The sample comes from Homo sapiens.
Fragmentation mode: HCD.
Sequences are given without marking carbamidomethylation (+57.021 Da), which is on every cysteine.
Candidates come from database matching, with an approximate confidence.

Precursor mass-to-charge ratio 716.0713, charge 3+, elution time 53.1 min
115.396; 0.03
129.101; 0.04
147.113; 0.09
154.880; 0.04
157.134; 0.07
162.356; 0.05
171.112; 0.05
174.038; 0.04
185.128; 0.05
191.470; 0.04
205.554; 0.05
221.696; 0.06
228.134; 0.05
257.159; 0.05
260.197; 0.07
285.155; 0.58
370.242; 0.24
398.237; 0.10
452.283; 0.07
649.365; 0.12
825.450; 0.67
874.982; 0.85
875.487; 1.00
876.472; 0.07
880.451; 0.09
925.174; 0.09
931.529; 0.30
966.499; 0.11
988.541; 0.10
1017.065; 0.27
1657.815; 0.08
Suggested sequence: LGNLVLRPFGLSTENFQIK
Certainty: near certain
Calculated monoisotopic mass: 2145.1946 Da
Mass error: -1.2 ppm
Source protein: Tetratricopeptide repeat protein 1 (TTC1, Q99614)
Position in protein: 254-272
Organism: Homo sapiens
Order not shown by the fragments: L6-L11, S12-E14, N15-Q17
Peak annotations:
ion	m/z
y1-H2O	129.101
y1	147.113
b2	171.112
internal-NL	228.134
a3	257.159
y2	260.197
b3	285.155
y3-H2O	370.242
b4	398.237
y5	649.365
y14++	825.450
y15++	874.982
y15++ iso1	875.487
y16++	931.529
y8	966.499
y17++	988.541
y18++	1017.065